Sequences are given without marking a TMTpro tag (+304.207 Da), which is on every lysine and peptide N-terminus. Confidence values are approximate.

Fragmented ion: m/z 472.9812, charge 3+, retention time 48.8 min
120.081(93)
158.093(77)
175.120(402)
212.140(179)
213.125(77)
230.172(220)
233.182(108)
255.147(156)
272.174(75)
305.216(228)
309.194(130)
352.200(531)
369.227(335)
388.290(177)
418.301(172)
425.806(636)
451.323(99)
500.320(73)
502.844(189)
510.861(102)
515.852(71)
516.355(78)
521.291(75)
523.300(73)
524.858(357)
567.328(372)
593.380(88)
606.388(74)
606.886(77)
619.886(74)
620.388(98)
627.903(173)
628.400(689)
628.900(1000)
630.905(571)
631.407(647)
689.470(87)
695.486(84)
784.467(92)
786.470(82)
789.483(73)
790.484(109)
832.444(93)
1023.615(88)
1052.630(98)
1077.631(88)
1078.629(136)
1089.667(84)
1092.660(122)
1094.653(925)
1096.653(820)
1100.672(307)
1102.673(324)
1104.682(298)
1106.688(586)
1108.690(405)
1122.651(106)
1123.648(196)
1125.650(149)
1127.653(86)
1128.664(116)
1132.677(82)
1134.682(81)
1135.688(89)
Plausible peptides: {"LKPTPPR": "85%"}
PTMs: only the fixed ones
Molecular formula: C53[13C]14H115N13[15N]4O15
Precursor mass error: +7.6 ppm
Order taken from the database: P3-T4
Annotated peaks:
| m/z | ion |
|---|---|
| 425.806 | b2^2 |
| 352.200 | y3-17 |
| 175.120 | y1 |
| 567.328 | y5 |
| 524.858 | b4^2 |
| 369.227 | y3 |
| 305.216 | cleaved tag |
| 418.301 | b1 |
| 255.147 | y2-17 |
| 516.355 | b4-18^2 13C |
| 158.093 | y1-17 |
| 272.174 | y2 |
| 500.320 | y6^2 |
| 515.852 | b4-18^2 |

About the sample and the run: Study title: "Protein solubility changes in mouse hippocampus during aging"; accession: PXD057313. The sample originates from Mus musculus. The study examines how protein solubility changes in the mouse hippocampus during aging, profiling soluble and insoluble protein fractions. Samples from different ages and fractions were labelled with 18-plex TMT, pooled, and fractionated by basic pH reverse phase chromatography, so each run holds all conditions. Conditions of this sample: run type: fraction series; material: hippocampus; fraction: 20. Protease for the digest: trypsin. The fragmentation method was HCD, and the measurements were made on Orbitrap Exploris 480.